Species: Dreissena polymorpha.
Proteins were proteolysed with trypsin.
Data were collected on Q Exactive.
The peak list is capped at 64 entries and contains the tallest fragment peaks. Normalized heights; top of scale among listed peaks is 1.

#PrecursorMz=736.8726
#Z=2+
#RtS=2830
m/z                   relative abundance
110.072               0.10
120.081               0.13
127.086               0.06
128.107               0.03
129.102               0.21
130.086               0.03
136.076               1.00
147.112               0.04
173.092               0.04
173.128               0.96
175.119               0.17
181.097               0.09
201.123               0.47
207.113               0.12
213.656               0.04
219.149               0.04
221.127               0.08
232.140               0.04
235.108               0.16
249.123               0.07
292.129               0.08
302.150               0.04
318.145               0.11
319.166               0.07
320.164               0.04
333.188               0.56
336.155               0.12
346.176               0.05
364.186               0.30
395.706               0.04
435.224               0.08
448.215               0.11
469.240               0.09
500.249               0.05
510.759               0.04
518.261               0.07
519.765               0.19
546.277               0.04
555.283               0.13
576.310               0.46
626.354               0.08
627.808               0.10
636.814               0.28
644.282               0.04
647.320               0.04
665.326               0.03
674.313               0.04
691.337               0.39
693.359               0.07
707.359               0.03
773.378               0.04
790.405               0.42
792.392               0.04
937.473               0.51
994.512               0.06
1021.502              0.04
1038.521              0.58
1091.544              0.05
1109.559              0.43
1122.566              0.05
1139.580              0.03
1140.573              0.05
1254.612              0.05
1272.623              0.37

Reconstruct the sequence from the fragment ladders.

The precursor m/z of 736.8726 at charge 2+ translates to a neutral mass of 1471.731 Da.

y-ion ladder, read starting at the C-terminus, from H2O plus a proton (19.018):
y1 175.119: +156.101 = R
y2 232.140: +57.021 = G
y3 333.188: +101.048 = T
y4 448.215: +115.027 = D
y5 576.310: +128.095 = K
y6 691.337: +115.027 = D
y7 790.405: +99.068 = V
y8 937.473: +147.068 = F
y9 1038.521: +101.048 = T
y10 1109.559: +71.038 = A
y11 1272.623: +163.064 = Y
From the end of the y ladder to the whole peptide (MH+): 200.11 = possibly L/I + S, or T + V (order not shown)

Series: b; read from: N-terminus; start: a proton (1.007):
b2 201.123: +200.116 = possibly L/I + S, or T + V (order not shown)
b3 364.186: +163.063 = Y
b4 435.224: +71.038 = A

So far the sequence reads <200.116>YATFVDKDTGR, with masses in place of the unread parts.

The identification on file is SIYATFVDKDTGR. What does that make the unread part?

200.116: SI, 200.116 by calculation
The whole peptide comes to 1471.731 Da, against 1471.731 measured.

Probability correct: 99%
Fragment assignments:
ion	m/z
immonium F	120.081
immonium Y	136.076
int(AT)	173.092
a2	173.128
y1	175.119
b2	201.123
int(YA-28)	207.113
int(TF-28)	221.127
y2	232.140
int(YA)	235.108
int(TF)	249.123
int(YAT-18)	318.145
y3	333.188
int(YAT)	336.155
y6^2	346.176
b3	364.186
y7^2	395.706
b4	435.224
y4	448.215
y8^2	469.240
y9-18^2	510.759
b5-18	518.261
y9^2	519.765
y10-18^2	546.277
y10^2	555.283
y5	576.310
y11-18^2	627.808
y11^2	636.814
b6-18	665.326
y6-17	674.313
y6	691.337
y12^2	693.359
y7-17	773.378
y7	790.405
y8	937.473
y9-17	1021.502
y9	1038.521
y10-18	1091.544
y10	1109.559
y11-18	1254.612
y11	1272.623